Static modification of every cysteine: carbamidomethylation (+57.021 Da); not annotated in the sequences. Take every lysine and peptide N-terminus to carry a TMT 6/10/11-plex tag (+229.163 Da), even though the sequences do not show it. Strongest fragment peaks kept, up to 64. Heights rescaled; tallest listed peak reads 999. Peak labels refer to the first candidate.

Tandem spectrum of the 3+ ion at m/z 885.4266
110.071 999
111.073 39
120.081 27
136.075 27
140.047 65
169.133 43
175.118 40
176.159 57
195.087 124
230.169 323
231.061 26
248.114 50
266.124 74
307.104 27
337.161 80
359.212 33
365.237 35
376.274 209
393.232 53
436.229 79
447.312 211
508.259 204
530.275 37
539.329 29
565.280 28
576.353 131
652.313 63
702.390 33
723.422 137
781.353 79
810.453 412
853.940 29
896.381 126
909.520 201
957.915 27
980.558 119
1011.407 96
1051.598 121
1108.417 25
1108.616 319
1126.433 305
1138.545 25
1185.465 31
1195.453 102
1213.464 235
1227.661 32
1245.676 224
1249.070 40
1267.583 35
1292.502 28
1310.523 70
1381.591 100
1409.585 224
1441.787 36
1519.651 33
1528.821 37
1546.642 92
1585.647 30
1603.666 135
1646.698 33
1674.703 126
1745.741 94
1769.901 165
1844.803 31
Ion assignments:
m/z 376.274: y1
m/z 447.312: y2
m/z 576.353: y3
m/z 723.422: y4
m/z 810.453: y5
m/z 909.520: y6
m/z 980.558: y7
m/z 1051.598: y8
m/z 1108.616: y9
m/z 1245.676: y10
m/z 1441.787: y12
m/z 1528.821: y13
m/z 393.232: b1
m/z 508.259: b2
m/z 565.280: b3
m/z 652.313: b4
m/z 781.353: b5
m/z 896.381: b6
m/z 1011.407: b7
m/z 1126.433: b8
m/z 1213.464: b9
m/z 1310.523: b10
m/z 1409.585: b11
m/z 1546.642: b12
m/z 1603.666: b13
m/z 1674.703: b14
m/z 1745.741: b15
m/z 1844.803: b16
m/z 1227.661: y10-H2O
m/z 1108.417: b8-H2O
m/z 1195.453: b9-H2O
m/z 1292.502: b10-H2O
m/z 1585.647: b13-H2O
m/z 365.237: a1
m/z 1185.465: a9
m/z 1381.591: a11
m/z 1646.698: a14
m/z 195.087: internal HG
m/z 231.061: internal DD
m/z 266.124: internal HGA
m/z 337.161: internal HGAA
m/z 110.071: H immonium
m/z 120.081: F immonium
m/z 136.075: Y immonium
m/z 230.169: intact tag
Call: YDGSEDDDSPVHGAAVSFEAK 99%
Mods: only the fixed ones; Molecular formula: C109[13C]8H174N26[15N]2O42; Calculated monoisotopic mass: 2653.2549 Da; Explained intensity: 87%; Backbone bonds with an ion: 20 of 20; Observed mass: 2653.258 Da

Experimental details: Sample species: Nematostella vectensis. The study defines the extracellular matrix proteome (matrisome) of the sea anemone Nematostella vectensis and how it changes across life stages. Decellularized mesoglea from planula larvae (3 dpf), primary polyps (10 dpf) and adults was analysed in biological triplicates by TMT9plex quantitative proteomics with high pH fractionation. Sample details: material: decellularized mesoglea (extracellular matrix). Enzymatic digestion was performed using trypsin. The measurements were made on Q Exactive.